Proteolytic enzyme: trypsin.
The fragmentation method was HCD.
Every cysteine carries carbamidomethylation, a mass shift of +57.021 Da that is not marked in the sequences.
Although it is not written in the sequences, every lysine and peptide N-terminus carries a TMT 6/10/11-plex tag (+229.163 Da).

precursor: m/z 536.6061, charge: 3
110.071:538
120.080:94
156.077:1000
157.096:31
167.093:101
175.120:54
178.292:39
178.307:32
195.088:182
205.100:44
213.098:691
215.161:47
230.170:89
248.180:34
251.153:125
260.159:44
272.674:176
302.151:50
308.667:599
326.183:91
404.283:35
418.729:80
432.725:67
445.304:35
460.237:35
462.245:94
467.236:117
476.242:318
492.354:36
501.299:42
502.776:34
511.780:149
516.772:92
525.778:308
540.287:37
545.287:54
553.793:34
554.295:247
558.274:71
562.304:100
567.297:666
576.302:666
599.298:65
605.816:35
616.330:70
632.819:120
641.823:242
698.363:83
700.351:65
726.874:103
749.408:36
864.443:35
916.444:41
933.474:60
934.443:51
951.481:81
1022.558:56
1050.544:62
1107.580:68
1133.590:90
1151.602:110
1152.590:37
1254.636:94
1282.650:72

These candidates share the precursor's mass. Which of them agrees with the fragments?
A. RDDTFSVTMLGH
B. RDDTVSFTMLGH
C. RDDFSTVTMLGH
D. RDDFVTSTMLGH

The answer is RDDTFSVTMLGH, option A.

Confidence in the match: near certain
Identified fragments: 110.071: immonium H, 120.080: immonium F, 156.077: y1, 195.088: y2-18, 213.098: y2, 230.170: whole tag, 251.153: b2^2+, 308.667: b3^2+, 326.183: y3, 432.725: b5^2+, 467.236: b6-18^2+, 476.242: b6^2+, 501.299: b2, 516.772: b7-18^2+, 525.778: b7^2+, 558.274: y5, 567.297: b8-18^2+, 576.302: b8^2+, 599.298: b3-17, 616.330: b3, 632.819: b9-18^2+, 641.823: b9^2+, 698.363: b10^2+, 700.351: b4-17, 726.874: b11^2+, 864.443: b5, 933.474: b6-18, 934.443: b6-17, 951.481: b6, 1050.544: b7, 1133.590: b8-18, 1151.602: b8, 1254.636: a9, 1282.650: b9